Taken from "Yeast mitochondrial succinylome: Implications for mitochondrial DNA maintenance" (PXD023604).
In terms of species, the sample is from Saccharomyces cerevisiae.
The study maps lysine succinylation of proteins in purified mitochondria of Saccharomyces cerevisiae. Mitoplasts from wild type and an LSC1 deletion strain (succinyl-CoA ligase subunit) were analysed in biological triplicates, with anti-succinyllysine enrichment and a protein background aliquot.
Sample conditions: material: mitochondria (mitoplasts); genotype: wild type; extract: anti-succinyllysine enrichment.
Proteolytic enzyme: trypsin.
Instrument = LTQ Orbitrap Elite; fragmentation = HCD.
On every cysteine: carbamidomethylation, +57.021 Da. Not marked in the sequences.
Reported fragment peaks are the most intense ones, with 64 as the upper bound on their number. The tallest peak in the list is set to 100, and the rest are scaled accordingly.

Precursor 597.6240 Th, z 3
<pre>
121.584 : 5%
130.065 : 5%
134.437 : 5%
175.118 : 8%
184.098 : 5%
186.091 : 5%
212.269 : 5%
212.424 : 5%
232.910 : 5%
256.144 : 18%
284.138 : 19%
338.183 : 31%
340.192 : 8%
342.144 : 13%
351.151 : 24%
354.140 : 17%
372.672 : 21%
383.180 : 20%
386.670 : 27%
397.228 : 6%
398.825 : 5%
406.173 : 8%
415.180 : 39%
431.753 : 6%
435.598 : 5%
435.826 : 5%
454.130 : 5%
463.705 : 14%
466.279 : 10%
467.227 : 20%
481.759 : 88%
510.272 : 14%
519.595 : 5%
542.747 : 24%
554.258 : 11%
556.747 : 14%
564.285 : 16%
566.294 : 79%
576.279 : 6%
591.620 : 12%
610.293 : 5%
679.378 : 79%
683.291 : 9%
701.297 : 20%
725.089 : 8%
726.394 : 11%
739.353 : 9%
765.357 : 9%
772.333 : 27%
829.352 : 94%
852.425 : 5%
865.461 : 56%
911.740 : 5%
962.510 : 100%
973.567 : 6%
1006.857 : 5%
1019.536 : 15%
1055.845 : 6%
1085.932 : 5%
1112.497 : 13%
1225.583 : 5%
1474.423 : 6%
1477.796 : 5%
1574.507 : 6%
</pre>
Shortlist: {"TDHISM[Oxidation]AGPWLK[Succinyl]YR": "90%"}
Chemical formula: C80H119N21O24S | Error: +2.5 ppm | Explained intensity: 78% | Backbone bonds with an ion: 11 of 13 | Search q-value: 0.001 | Protein match: Aconitate hydratase, mitochondrial (ACO1, P19414) | Protein positions: 591-604 | Organism: Saccharomyces cerevisiae | Measured neutral mass: 1789.850 Da | Cleavage: one end was not made by the enzyme | Order taken from the database: T1-H3
Fragment ions:
ion	m/z
y6	962.51
b8	829.35
y6^2+	481.76
y3	566.29
y4	679.38
y5	865.46
b8^2+	415.18
y2	338.18
b7^2+	386.67
b7	772.33
b6^2+	351.15
b6	701.30
b4	467.23
int. PW	284.14
int. PW-CO	256.14
b3	354.14
y7	1019.54
y7^2+	510.27
b9^2+	463.71
b10^2+	556.75
b6-H2O^2+	342.14
b10	1112.50
prec-H2O^3+	591.62
b5	554.26
b6-H2O	683.29
b8-CH4SO	765.36
y4^2+	340.19
y1	175.12
b8-H2O^2+	406.17
int. PWL	397.23
b11	1225.58